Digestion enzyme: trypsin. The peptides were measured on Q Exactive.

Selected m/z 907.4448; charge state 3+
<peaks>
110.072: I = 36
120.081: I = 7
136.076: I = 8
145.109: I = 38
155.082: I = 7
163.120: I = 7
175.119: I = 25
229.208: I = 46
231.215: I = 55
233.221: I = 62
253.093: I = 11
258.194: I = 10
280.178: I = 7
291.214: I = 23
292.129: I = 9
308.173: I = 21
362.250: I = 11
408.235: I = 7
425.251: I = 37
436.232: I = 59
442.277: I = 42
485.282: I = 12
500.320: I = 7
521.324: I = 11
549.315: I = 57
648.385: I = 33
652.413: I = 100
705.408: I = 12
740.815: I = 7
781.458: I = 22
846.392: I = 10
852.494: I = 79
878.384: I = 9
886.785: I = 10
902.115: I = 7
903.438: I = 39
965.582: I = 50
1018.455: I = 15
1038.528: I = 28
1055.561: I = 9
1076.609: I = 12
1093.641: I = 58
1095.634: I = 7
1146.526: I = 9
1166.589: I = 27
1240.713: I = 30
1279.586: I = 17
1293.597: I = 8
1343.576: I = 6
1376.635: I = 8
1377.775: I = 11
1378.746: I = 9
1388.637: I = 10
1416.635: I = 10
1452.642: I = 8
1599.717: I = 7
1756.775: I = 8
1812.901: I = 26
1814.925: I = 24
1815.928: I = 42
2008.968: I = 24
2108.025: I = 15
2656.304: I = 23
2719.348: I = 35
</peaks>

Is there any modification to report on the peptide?
Yes, the peptide carries an iTRAQ 4-plex tag on the N-terminus, carbamidomethylation on C6 and oxidation on M8.

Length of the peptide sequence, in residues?
22 amino acid residues.

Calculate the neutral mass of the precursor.
A neutral mass of 2719.313 Da follows from (m/z − 1.00728) × 3.

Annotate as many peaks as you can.
110.07 -> imm. H | 120.08 -> imm. F | 136.08 -> imm. Y | 145.11 -> intact tag | 155.08 -> internal PG | 175.12 -> y1 | 253.09 -> internal DH | 280.18 -> a1 | 308.17 -> b1 | 408.24 -> a2 | 425.25 -> y4-NH3 | 436.23 -> b2 | 442.28 -> y4 | 521.32 -> a3 | 549.32 -> b3 | 648.39 -> b4 | 652.41 -> y6 | 705.41 -> b5 | 740.82 -> b11++ | 781.46 -> y7 | 852.49 -> y8 | 878.38 -> b13++ | 965.58 -> y9 | 1076.61 -> y10-NH3 | 1093.64 -> y10 | 1240.71 -> y11 | 1343.58 -> b10 | 1377.78 -> y12 | 1416.64 -> b11-CH4SO | 2008.97 -> y18-CH4SO | 2108.03 -> y19-CH4SO

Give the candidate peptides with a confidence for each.
- (itraq4)-YQIVGC(cam)TM(ox)DDHFQIAEPIPGIR - high, 99%

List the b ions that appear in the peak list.
b1, b2, b3, b4, b5, b10, b11 and b13.

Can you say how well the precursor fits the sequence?
The computed m/z is 907.4479; the error is therefore -3.5 ppm.

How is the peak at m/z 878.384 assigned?
m/z 878.384: b13++, the first 13 residues (YQIVGCTMDDHFQ), charge 2+.